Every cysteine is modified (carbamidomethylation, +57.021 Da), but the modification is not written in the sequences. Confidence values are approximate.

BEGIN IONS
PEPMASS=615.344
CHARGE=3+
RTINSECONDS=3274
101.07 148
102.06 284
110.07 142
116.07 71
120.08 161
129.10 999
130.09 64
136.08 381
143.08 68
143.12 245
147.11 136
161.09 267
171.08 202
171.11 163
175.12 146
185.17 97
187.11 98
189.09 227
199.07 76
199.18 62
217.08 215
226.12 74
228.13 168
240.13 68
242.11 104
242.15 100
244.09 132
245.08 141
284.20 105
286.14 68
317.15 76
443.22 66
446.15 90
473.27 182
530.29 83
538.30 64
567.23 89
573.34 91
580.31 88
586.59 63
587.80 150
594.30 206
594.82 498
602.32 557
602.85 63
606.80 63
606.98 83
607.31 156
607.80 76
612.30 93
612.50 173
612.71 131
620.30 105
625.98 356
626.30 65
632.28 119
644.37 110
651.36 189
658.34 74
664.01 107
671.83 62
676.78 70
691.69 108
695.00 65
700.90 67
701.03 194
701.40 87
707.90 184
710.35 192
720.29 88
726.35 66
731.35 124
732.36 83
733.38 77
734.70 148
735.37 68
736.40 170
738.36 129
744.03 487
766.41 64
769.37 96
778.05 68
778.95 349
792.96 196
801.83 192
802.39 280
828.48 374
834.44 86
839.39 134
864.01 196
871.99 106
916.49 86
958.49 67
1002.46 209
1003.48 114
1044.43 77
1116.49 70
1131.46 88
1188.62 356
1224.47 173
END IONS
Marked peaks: 147.11 -> y1 +K | 733.38 -> y7 | 834.44 -> y8 +T | 1188.62 -> y11 +PEK | 594.82 -> y11(2+) | 651.36 -> y12(2+) +L | 707.90 -> y13(2+) +L | 792.96 -> y15(2+) +GI | 828.48 -> y16(2+) +A | 871.99 -> y17(2+) +S | 189.09 -> b2 +TS | 317.15 -> b4 +AG | 129.10 -> y1-H2O | 130.09 -> y1-NH3 | 187.11 -> y2-NH3 | 171.08 -> b2-H2O | 242.11 -> b3-H2O | 161.09 -> a2 | 242.15 -> internal-AGI | 284.20 -> internal-GIL | 101.07 -> imm(Q) | 102.06 -> imm(E)
Peptide candidates:
#1 TSAGILLPEKTSQLNSGK, probability 99%
Calculated monoisotopic mass: 1843.0051 Da
Intensity explained: 32%

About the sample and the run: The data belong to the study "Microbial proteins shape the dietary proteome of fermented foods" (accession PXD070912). Metaproteomic survey of 17 fermented foods, each analysed in triplicate, to measure how much microbial protein contributes to the food proteome. This subset holds three tempeh runs. The proteins had been digested by trypsin. Precursors were fragmented using HCD; instrument: Orbitrap Exploris 480.